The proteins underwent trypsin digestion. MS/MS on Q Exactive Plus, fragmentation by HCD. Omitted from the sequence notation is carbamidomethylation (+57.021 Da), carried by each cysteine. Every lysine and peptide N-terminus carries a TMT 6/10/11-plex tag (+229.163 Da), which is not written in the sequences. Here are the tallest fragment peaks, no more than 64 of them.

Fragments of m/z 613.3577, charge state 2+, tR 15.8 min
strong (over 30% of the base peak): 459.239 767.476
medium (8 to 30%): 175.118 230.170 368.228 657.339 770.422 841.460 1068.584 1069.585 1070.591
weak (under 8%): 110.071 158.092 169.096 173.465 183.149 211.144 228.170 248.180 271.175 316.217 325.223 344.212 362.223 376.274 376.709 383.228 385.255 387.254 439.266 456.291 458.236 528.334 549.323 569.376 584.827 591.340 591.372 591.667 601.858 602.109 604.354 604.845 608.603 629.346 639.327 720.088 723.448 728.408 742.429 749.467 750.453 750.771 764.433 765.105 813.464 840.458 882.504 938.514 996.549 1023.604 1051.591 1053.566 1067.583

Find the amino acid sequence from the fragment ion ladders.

Neutral precursor mass: 1224.701 Da, from m/z 613.3577 at charge 2+.

y ions: C-terminus first, starting mass water plus a proton (19.018):
y1 175.118: +156.100 = R
y3 385.255: +210.137 = perhaps L/I + P (order unknown)
y4 456.291: +71.036 = A
y5 569.376: +113.085 = L/I
y7 767.476: +198.100 = perhaps P + T (order unknown)
y8 882.504: +115.028 = D
MH+ exceeds the last y ion by 343.20, corresponding to N with the terminal +229.16

Beginning at a proton (1.007), read the b ions from the N-terminus:
b1 344.212: +343.205 = N with the terminal +229.16
b2 459.239: +115.027 = D
b4 657.339: +198.100 = perhaps P + T (order unknown)
b5 770.422: +113.083 = L/I
b6 841.460: +71.038 = A
b7 938.514: +97.054 = P
b8 1051.591: +113.077 = L/I
Delta (MH+ - H2O - last b): 156.11 = R

These steps get as far as ND{198.100}LAPLR, leaving the gaps open. Each L may be isoleucine.

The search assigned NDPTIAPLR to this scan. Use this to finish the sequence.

198.100 Da is PT, whose residues add up to 198.100.
Peptide mass: 1224.703 Da (calculated).

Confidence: high
Fragment annotation: 175.118 y1+; 385.255 y3+; 456.291 y4+; 569.376 y5+; 767.476 y7+; 882.504 y8+; 344.212 b1+; 459.239 b2+; 657.339 b4+; 770.422 b5+; 841.460 b6+; 938.514 b7+; 1051.591 b8+; 158.092 y1-NH3+; 271.175 y2-NH3+; 368.228 y3-NH3+; 439.266 y4-NH3+; 749.467 y7-H2O+; 750.453 y7-NH3+; 639.327 b4-H2O+; 316.217 a1+; 629.346 a4+; 742.429 a5+; 813.464 a6+; 1023.604 a8+; 604.354 precursor-H2O++; 604.845 precursor-NH3++; 169.096 AP internal; 183.149 PL-CO internal; 211.144 PL internal; 383.228 PTIA internal; 230.170 intact tag